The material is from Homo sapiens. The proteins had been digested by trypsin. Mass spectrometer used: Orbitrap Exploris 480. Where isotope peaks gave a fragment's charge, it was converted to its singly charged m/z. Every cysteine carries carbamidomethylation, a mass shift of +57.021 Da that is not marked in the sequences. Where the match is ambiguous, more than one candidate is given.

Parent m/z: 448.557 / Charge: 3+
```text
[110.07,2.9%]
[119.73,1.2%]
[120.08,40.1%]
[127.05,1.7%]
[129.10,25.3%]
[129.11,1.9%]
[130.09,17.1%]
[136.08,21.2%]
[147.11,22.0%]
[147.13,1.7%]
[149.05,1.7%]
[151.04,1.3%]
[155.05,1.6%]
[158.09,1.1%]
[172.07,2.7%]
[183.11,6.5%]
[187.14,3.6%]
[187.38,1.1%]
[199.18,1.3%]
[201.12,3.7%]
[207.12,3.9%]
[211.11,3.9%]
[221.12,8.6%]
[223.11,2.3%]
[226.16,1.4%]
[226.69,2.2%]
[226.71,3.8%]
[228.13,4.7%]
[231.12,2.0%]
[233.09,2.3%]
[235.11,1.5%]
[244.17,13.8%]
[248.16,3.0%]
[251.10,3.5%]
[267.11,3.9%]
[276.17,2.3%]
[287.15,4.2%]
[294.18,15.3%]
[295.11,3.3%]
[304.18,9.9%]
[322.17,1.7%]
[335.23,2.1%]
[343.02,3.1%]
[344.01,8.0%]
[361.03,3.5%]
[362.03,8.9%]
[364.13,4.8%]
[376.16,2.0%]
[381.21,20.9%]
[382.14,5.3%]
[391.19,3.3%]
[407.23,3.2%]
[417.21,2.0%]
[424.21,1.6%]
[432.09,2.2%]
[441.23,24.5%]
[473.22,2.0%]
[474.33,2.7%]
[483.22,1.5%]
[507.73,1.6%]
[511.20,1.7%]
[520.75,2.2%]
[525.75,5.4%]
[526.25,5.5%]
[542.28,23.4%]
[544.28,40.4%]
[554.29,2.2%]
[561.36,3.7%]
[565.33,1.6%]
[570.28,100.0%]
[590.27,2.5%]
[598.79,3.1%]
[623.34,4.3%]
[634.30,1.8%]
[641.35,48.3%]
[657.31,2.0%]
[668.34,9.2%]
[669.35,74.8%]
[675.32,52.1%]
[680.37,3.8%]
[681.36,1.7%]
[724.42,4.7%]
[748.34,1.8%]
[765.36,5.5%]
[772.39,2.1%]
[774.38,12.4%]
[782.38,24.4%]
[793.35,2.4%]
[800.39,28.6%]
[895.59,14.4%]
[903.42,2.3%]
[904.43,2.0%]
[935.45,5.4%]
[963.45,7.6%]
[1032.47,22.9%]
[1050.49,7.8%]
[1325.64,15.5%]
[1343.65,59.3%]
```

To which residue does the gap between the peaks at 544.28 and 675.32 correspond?
The match is methionine (M): gap 131.04, residue mass 131.04.

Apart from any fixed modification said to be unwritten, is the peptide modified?
Nope.

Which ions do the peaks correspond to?
147.11: y1; 294.18: y2; 381.21: y3; 544.28: y4; 675.32: y5; 774.38: y6; 520.75: y8^2; 304.18: b2; 441.23: b3; 221.12: b3^2; 570.28: b4; 669.35: b5; 800.39: b6; 963.45: b7; 1050.49: b8; 525.75: b8^2; 129.10: y1-18; 130.09: y1-17; 276.17: y2-18; 657.31: y5-18; 287.15: b2-17; 424.21: b3-17; 782.38: b6-18; 473.22: b7-18^2; 1032.47: b8-18; 590.27: b9-18^2; 542.28: a4; 641.35: a5; 772.39: a6; 935.45: a7; 1343.65: precursor; 223.11: int YS-28; 231.12: int VM; 233.09: int YS-18; 235.11: int SF; 251.10: int YS; 267.11: int MY-28; 295.11: int MY; 364.13: int MYS-18; 382.14: int MYS; 110.07: immonium H; 120.08: immonium F; 129.11: immonium R; 136.08: immonium Y

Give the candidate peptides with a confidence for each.
FRHEVMYSFK (prob. 99%)

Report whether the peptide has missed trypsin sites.
The missed-cleavage count is 1, with no cut after R2.

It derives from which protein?
Ubiquitin carboxyl-terminal hydrolase 20 (USP20, Q9Y2K6), residues 589 to 598.

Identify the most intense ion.
m/z 570.28 is due to b4, that is, the first 4 residues (FRHE), charge 1+.

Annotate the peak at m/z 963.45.
The peak at m/z 963.45 comes from b7, that is, the first 7 residues (FRHEVMY), charge 1+.